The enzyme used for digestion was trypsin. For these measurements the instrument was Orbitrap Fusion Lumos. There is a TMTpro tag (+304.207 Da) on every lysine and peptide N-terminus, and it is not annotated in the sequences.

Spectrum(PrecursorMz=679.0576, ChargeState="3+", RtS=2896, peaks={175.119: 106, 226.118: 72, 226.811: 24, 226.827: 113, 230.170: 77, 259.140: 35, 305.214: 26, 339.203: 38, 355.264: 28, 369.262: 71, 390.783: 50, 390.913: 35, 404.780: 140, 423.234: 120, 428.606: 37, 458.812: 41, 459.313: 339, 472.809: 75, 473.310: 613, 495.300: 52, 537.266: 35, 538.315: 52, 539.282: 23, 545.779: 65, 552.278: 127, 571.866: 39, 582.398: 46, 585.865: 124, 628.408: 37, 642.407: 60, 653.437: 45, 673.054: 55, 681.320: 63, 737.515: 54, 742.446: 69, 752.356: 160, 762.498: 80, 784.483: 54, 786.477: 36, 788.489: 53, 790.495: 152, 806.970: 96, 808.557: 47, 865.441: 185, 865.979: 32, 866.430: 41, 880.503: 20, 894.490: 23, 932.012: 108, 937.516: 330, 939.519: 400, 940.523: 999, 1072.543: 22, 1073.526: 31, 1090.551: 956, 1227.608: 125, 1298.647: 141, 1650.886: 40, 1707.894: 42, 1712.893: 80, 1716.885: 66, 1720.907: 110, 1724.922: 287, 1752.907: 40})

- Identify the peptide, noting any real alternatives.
  KAHPQLAEEFTR
Reliability: 0.99
Other candidates: none

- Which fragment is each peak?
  [(175.119, "y_1"), (226.118, "int(PQ)"), (259.140, "y_2-NH3"), (305.214, "intact tag"), (339.203, "int(PQL)"), (369.262, "b_1 2+"), (404.780, "b_2 2+"), (423.234, "y_3"), (473.310, "b_3 2+"), (537.266, "y_9-NH3 2+"), (539.282, "int(PQLAE)"), (545.779, "y_9 2+"), (552.278, "y_4"), (585.865, "b_5 2+"), (642.407, "b_6 2+"), (673.054, "prec-H2O 3+"), (681.320, "y_5"), (737.515, "b_1"), (742.446, "b_8 2+"), (752.356, "y_6"), (806.970, "b_9 2+"), (808.557, "b_2"), (865.441, "y_7"), (880.503, "b_10 2+"), (1072.543, "y_9-H2O"), (1073.526, "y_9-NH3"), (1090.551, "y_9"), (1227.608, "y_10"), (1298.647, "y_11")]

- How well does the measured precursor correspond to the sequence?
  theoretical_mz=679.0575; error=+0.1 ppm.

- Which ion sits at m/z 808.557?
  The signal at m/z 808.557 is annotated b_2: the first 2 residues (KA), charge 1+.

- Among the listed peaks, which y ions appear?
  y1, y3, y4, y5, y6, y7, y9, y10 and y11.